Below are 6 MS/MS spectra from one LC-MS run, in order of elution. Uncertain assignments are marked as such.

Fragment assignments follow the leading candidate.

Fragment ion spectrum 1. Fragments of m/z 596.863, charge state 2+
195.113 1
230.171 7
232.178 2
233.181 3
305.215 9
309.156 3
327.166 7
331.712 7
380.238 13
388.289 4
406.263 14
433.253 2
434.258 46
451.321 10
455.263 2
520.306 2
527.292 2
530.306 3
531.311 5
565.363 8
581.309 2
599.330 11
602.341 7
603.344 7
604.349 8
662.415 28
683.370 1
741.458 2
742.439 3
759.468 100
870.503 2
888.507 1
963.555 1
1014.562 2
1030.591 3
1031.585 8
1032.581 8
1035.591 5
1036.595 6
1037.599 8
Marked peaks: none made
Ranked matches: not identified
Neutral mass: 1191.711 Da

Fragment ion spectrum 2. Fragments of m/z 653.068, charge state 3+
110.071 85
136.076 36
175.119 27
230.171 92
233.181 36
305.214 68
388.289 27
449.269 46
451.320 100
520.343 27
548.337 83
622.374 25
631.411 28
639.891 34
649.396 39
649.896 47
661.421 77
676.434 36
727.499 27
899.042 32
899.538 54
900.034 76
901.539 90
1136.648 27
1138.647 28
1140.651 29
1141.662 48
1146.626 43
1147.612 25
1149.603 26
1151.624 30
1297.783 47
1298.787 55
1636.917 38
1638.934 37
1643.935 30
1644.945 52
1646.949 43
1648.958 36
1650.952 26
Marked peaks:
* 451.320 = y1
* 449.269 = b2
* 548.337 = b3
* 661.421 = b4
* 639.891 = y6-H2O 2+
* 520.343 = a3
* 305.214 = tag ion
Ranked matches: {"(+304.21)-GSVLPNSDK(+304.21)K(+304.21)": 0.65}
Neutral mass: 1956.182 Da

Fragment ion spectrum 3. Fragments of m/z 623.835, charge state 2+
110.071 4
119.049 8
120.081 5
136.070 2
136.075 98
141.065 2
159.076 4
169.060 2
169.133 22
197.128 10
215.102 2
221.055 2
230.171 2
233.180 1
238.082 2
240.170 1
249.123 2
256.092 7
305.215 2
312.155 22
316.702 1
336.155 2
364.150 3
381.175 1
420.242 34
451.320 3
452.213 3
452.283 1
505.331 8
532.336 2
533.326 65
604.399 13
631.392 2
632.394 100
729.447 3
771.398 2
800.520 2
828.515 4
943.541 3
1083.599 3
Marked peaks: none made
Ranked matches: unassigned
Neutral mass: 1245.655 Da

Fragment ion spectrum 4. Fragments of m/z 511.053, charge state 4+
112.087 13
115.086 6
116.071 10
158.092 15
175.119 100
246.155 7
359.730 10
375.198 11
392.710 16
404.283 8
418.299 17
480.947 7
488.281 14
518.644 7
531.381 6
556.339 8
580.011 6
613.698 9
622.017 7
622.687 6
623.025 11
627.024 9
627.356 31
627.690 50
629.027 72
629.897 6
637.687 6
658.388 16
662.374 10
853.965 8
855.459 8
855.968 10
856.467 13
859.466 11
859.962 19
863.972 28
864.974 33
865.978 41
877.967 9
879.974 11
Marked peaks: none made
Ranked matches: none found
Neutral mass: 2040.183 Da

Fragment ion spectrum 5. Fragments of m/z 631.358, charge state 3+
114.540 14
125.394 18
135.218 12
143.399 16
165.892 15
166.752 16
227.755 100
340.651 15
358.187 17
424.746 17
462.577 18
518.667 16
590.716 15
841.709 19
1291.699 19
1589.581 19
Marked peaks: none made
Ranked matches: no peptide assigned
Neutral mass: 1891.052 Da

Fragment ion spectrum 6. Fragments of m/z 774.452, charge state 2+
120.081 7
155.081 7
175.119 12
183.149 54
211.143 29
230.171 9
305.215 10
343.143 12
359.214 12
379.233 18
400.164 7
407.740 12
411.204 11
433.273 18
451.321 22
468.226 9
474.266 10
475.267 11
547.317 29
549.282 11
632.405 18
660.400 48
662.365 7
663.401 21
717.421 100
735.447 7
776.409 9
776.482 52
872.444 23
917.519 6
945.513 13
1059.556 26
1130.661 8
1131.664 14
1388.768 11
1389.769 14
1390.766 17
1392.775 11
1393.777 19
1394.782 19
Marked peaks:
* 175.119 = y1
* 474.266 = y4
* 305.215 = tag ion
Ranked matches: {"(+304.21)-DSLIIIDELGR": 0.50, "(+304.21)-AGNLGGGVVTIER as its M+1 isotope": 0.25}
Different peptides fit this precursor.
Neutral mass: 1546.889 Da

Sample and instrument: The sample originates from Homo sapiens. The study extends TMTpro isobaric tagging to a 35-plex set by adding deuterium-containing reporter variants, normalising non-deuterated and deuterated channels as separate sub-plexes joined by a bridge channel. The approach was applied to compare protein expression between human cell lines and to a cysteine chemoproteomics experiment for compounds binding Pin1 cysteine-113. Experimental condition: material: cells. The peptides result from digestion with trypsin. Fragmentation: HCD.